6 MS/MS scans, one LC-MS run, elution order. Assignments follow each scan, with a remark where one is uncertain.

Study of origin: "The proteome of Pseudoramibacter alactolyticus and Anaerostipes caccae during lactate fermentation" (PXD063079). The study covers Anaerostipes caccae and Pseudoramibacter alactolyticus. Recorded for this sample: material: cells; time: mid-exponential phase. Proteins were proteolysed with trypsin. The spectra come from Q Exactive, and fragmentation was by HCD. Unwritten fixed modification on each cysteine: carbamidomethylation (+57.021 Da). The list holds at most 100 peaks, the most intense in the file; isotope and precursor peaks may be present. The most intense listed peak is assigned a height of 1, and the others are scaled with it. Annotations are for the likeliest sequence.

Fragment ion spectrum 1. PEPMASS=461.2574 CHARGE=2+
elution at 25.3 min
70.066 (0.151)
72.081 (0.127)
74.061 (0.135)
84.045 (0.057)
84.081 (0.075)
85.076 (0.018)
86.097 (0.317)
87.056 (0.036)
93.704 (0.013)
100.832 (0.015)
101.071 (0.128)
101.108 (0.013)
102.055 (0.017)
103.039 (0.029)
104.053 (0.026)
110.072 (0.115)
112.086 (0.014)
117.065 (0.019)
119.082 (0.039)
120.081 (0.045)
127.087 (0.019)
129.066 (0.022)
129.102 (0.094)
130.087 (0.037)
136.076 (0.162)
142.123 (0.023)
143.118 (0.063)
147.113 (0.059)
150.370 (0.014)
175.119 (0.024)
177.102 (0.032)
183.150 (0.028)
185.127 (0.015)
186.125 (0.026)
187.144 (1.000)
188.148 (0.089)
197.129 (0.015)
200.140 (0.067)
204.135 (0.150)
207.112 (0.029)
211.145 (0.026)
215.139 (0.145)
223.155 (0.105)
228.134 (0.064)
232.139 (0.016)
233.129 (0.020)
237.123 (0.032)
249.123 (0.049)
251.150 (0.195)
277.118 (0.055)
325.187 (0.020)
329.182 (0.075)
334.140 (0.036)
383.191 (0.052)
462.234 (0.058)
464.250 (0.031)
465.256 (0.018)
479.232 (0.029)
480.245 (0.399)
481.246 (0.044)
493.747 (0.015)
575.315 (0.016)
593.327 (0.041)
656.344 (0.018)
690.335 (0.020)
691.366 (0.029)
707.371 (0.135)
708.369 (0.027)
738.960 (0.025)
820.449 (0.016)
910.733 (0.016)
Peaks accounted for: imm P = 70.066, a1 = 74.061, imm K-NH3 = 84.081, imm L/I = 86.097, imm N = 87.056, imm K = 101.108, y1-H2O = 129.102, y1-NH3 = 130.087, imm Y = 136.076, y1 = 147.113, y2-H2O = 186.125, a2 = 187.144, a2 iso1 = 188.148, b2-H2O = 197.129, IN-CO internal = 200.140, y2 = 204.135, b2 = 215.139, IN internal = 228.134, P(ox)Y-CO internal = 249.123, P(ox)Y internal = 277.118, b3 = 329.182, P(ox)YG internal = 334.140, y4-H2O = 462.234, y4 = 480.245, y4 iso1 = 481.246, y5 = 593.327, y6 = 707.371, y6 iso1 = 708.369, y7 = 820.449
First choice: TINLP(ox)YGK
Assignment confidence: toss-up, 50%

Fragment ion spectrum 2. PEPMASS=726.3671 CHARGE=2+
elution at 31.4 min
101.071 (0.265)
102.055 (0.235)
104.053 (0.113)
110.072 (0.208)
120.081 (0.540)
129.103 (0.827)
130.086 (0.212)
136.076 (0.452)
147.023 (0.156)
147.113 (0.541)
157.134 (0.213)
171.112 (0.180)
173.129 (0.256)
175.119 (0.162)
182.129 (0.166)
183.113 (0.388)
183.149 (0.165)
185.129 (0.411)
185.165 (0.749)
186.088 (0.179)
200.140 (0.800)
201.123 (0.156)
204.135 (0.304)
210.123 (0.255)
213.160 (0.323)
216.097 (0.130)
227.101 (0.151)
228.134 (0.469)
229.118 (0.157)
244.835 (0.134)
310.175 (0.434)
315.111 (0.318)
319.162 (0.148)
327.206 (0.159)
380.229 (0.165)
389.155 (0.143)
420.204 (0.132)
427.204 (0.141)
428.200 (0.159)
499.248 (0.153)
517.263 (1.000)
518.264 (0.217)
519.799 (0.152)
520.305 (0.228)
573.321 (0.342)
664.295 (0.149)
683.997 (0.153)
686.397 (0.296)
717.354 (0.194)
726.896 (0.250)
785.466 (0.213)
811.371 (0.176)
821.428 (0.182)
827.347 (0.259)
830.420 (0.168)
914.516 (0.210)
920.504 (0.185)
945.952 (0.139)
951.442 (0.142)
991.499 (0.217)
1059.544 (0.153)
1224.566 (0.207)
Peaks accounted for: a1 = 101.071, imm M = 104.053, y1-H2O = 129.103, y1-NH3 = 130.086, imm Y = 136.076, y1 = 147.113, a2 = 200.140, y2 = 204.135, b2-H2O = 210.123, b2 = 228.134, b3-NH3 = 310.175, y3 = 319.162, b3 = 327.206, b4-H2O = 380.229, y4 = 420.204, y5-H2O = 499.248, y5 = 517.263, y5 iso1 = 518.264, y6 = 664.295, prec-H2O++ = 717.354
First choice: QVVANIYM(ox)PTN(deam)GK
Assignment confidence: near certain, 98%
Modified residues: oxidation on M8 and deamidation on N11
Formula: C63H102N16O21S
Monoisotopic mass: 1450.7126 Da

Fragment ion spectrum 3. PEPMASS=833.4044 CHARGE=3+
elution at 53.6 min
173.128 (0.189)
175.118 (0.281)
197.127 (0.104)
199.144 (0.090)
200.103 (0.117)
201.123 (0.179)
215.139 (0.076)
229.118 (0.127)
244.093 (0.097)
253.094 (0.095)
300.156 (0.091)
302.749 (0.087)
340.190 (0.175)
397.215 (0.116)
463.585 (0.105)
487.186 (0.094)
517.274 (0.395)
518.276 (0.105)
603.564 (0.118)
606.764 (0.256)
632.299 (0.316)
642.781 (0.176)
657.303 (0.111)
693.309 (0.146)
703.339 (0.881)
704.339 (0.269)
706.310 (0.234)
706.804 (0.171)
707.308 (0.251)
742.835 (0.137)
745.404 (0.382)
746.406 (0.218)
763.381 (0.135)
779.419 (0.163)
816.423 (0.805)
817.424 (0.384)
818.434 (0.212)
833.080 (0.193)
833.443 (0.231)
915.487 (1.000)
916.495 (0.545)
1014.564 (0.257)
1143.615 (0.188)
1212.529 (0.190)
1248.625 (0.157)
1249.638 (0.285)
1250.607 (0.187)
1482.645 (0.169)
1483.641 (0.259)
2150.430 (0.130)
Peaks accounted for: a2 = 173.128, y1 = 175.118, VV internal = 199.144, AAG internal = 200.103, b2 = 201.123, QD internal = 244.093, b5++ = 300.156, y4 = 517.274, y4 iso1 = 518.276, b10++ = 606.764, y5 = 632.299, y6 = 703.339, y6 iso1 = 704.339, b13++ = 706.310, y7 = 816.423, y7 iso1 = 817.424, y7 iso2 = 818.434, y8 = 915.487, y8 iso1 = 916.495, y9 = 1014.564, b10 = 1212.529, b14 = 1482.645, b14 iso1 = 1483.641
First choice: TVFNHM(ox)FFGDAAGAVVLADVQDR as its M+2 isotope
Assignment confidence: very likely, 95%
Next best: TVFNH(ox)MFFGDAAGAVVLADVQDR as its M+2 isotope (long shot, 5%)
The site of the modification is ambiguous.
Modified residues: oxidation on M6
Formula: C111H166N30O34S
Monoisotopic mass: 2495.1903 Da

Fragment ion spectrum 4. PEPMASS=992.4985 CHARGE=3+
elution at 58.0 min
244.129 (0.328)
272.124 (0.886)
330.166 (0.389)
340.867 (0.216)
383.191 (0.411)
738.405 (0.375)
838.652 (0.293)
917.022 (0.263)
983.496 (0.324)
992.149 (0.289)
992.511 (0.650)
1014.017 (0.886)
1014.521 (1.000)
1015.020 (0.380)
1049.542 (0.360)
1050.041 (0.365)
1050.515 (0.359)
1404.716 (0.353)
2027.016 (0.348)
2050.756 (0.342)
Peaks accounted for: a3 = 244.129, b3 = 272.124, TEV internal = 330.166, y18++ = 1014.017, y18++ iso1 = 1014.521, y18++ iso2 = 1015.020, y19++ = 1049.542, y19++ iso1 = 1050.041, y18 = 2027.016
First choice: DGVYLTEVAP(ox)GIDIQTQIIDHMGFTPK as its M+1 isotope
Assignment confidence: long shot, 35%
Next best: DGVYLTEVAPGIDIQTQIIDHM(ox)GFTPK as its M+1 isotope (long shot, 20%)
The site of the modification is ambiguous.

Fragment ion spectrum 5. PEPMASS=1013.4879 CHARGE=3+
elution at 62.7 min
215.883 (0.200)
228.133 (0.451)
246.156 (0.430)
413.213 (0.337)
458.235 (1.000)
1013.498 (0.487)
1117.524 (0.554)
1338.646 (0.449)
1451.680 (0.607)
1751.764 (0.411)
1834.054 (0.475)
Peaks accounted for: b2 = 228.133, y2 = 246.156, b4 = 413.213, y4 = 458.235, y10 = 1117.524, b24++ = 1338.646
First choice: NLNAIDEQM(ox)ADELIYAVEKAESDPDAR as its M+2 isotope
Assignment confidence: toss-up, 60%

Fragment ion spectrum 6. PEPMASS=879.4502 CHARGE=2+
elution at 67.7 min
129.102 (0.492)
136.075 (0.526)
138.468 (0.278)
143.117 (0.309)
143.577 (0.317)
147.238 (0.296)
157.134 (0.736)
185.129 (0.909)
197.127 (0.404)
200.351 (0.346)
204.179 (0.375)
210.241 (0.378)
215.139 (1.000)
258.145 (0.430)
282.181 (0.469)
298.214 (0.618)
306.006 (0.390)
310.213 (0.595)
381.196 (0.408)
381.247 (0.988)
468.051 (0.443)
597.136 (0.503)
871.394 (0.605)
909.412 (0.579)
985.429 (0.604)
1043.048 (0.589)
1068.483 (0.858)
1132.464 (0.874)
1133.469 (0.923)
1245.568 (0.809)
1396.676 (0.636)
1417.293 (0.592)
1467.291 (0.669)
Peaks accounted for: y1-H2O = 129.102, imm Y = 136.075, a2 = 157.134, b2 = 185.129, y2-NH3 = 258.145, b3 = 298.214, b4-H2O = 381.247, y8 = 985.429, y9 = 1132.464, y9 iso1 = 1133.469
First choice: AILTLLM(ox)DMAETYQK as its M+1 isotope
Assignment confidence: very likely, 85%
Modified residues: oxidation on M7
Formula: C77H129N17O25S2
Monoisotopic mass: 1755.8787 Da